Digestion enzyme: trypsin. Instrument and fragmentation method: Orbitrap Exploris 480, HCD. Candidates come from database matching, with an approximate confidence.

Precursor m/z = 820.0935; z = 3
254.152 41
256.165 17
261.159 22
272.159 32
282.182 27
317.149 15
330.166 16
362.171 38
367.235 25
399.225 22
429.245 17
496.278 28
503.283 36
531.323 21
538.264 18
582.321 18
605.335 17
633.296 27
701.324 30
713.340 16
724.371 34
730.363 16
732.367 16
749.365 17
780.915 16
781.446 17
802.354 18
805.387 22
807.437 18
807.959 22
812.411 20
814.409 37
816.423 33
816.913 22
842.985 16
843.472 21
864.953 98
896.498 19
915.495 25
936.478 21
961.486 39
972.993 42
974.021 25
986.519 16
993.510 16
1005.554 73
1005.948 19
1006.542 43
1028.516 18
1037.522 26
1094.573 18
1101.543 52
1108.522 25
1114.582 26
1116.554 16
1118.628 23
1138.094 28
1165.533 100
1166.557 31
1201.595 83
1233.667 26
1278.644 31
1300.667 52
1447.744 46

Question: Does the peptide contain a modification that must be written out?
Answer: No, nothing to report.

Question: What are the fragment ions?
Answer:
- 254.152: b3-H2O
- 256.165: internal LAA
- 261.159: internal LF
- 272.159: b3
- 282.182: internal PAL
- 330.166: internal SLE
- 367.235: b4-H2O
- 496.278: b5-H2O
- 531.323: y5
- 724.371: y13^2+
- 730.363: b7
- 780.915: y14^2+
- 807.437: y15-H2O^2+
- 814.409: precursor-NH3^3+
- 816.423: y15^2+
- 864.953: y16^2+
- 896.498: y8
- 915.495: y17^2+
- 972.993: y18^2+
- 993.510: b10-H2O
- 1028.516: y19-H2O^2+
- 1037.522: y19^2+
- 1114.582: y10
- 1201.595: y11
- 1300.667: y12
- 1447.744: y13

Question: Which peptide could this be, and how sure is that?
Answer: ALSLEDTPALFVSSMDLHTLAAR
Probability: 99%
Alternative assignments: none found

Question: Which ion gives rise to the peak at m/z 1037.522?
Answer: The ion y19^2+ gives the peak at m/z 1037.522; it corresponds to the last 19 residues (EDTPALFVSSMDLHTLAAR), charge 2+.

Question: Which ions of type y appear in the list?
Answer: y5, y8, y10, y11, y12, y13, y14, y15, y16, y17, y18 and y19.

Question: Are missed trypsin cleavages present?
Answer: Missed cleavages: none.

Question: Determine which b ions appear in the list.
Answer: b3 and b7.